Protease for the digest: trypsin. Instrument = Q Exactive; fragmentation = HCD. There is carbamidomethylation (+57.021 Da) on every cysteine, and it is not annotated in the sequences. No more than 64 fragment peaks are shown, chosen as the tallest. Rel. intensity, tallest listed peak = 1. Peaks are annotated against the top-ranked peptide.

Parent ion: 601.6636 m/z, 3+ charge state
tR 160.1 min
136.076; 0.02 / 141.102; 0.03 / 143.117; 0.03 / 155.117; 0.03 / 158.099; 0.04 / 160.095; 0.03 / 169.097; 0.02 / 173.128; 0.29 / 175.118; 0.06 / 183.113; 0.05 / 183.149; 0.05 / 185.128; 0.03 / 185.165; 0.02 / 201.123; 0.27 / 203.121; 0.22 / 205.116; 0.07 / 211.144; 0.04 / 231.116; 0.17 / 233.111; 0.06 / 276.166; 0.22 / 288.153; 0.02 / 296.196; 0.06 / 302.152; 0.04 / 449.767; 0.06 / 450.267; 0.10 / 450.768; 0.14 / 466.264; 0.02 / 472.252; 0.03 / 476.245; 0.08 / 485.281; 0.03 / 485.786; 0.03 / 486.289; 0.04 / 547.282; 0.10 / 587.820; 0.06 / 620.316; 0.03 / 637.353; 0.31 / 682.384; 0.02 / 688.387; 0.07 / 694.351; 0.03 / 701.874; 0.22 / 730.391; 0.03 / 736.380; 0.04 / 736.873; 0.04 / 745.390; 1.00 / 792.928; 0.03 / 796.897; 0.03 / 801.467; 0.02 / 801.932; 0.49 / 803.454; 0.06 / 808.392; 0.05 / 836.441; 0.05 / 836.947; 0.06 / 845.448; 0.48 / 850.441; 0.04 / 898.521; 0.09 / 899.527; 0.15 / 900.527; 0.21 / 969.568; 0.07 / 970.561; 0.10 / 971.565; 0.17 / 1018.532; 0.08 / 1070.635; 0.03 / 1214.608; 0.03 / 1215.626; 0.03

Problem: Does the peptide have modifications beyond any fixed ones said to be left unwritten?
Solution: No, nothing to report.

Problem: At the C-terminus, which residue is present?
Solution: R (arginine).

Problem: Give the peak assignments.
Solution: 175.118 [y1], 276.166 [y2], 476.245 [y4], 547.282 [y5], 694.351 [y6], 808.392 [y7], 1018.532 [y9], 587.820 [y10 2+], 637.353 [y11 2+], 701.874 [y12 2+], 745.390 [y13 2+], 801.932 [y14 2+], 845.448 [y15 2+], 201.123 [b2], 736.380 [y13-H2O 2+], 736.873 [y13-NH3 2+], 792.928 [y14-H2O 2+], 836.441 [y15-H2O 2+], 183.113 [b2-H2O], 296.196 [b3-H2O], 173.128 [a2], 183.149 [internal PI-CO], 211.144 [internal PI], 288.153 [internal SIS], 472.252 [internal SEVR], 836.947 [y15-H2O 2+ M+1]

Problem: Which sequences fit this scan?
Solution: LSISEVRPINFAAETR
Certainty: 99%

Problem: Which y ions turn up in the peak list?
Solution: y1, y2, y4, y5, y6, y7, y9, y10, y11, y12, y13, y14 and y15.

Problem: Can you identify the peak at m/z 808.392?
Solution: It is y7 at m/z 808.392: the last 7 residues (NFAAETR), charge 1+.